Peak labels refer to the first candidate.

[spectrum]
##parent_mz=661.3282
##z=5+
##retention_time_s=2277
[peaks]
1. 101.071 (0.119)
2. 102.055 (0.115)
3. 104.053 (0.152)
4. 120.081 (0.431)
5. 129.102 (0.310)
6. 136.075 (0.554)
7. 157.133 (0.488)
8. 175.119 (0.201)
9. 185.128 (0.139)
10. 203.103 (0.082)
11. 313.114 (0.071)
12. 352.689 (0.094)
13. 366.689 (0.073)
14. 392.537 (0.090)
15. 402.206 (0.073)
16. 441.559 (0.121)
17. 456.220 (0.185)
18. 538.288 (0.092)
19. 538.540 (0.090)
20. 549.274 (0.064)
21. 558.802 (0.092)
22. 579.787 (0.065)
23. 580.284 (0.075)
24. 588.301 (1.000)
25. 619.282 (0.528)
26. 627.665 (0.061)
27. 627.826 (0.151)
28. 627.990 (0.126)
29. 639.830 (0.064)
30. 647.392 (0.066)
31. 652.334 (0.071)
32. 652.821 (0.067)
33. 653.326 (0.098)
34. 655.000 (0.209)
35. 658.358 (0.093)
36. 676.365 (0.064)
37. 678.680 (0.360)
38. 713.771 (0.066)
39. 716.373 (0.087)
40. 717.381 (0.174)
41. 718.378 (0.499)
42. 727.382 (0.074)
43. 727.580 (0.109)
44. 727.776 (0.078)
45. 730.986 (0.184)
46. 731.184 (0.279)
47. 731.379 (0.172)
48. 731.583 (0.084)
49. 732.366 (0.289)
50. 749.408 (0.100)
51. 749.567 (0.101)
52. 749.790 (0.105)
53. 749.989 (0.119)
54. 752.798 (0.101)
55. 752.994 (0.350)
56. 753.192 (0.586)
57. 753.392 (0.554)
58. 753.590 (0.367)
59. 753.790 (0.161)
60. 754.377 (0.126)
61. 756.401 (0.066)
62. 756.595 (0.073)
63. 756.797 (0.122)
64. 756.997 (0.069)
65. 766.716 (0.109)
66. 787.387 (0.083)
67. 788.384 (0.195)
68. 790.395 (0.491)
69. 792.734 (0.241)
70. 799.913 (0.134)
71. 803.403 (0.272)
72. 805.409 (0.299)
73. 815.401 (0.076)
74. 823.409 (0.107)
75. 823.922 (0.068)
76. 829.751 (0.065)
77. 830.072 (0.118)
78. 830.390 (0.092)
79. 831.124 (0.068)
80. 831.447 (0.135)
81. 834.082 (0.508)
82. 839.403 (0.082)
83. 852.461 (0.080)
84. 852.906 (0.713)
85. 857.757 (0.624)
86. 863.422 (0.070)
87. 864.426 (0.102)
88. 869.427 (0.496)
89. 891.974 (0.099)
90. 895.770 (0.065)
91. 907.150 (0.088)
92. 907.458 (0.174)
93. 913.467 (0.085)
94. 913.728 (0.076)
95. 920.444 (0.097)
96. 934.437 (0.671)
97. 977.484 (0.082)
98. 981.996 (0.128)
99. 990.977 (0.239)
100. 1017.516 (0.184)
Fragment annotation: 175.119 y1, 588.301 y10^2, 392.537 y10^3, 441.559 y11^3, 718.378 y12^2, 799.913 y13^2, 864.426 y14^2, 766.716 y19^3, 790.395 y20^3, 834.082 y21^3, 857.757 y22^3, 456.220 b4, 619.282 b5, 732.366 b6, 366.689 b6^2, 803.403 b7, 402.206 b7^2, 934.437 b8, 788.384 b14^2, 852.906 b15^2, 990.977 b17^2, 658.358 y6-H2O, 579.787 y10-NH3^2, 653.326 y11-NH3^2, 157.133 int. LA-CO, 185.128 int. LA, 102.055 imm E, 104.053 imm M, 120.081 imm F, 136.075 imm Y, 580.284 y10-NH3^2 M+1
Candidates, best first:
- SRPDYLAMAARVEDEYIFPMRDASTNKR, probability 0.90
Mods: none
Elemental formula: C142H224N42O45S2
Calculated monoisotopic mass: 3301.5972 Da
Precursor mass error: +2.2 ppm
Intensity explained: 49%
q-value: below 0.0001
Protein: Transglutaminase-like domain-containing protein (Amuc_0769, B2UQ69)
Position in protein: 568-595
Taxon: Akkermansia muciniphila

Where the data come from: This one is from Akkermansia muciniphila ATCC BAA-835. The sample: strain: MucT (ATCC BAA-835); material: cells; medium: basal medium; treatment: vehicle control; time: 21 h. enzyme=trypsin. Instrument: Orbitrap Exploris 480; fragmentation: HCD.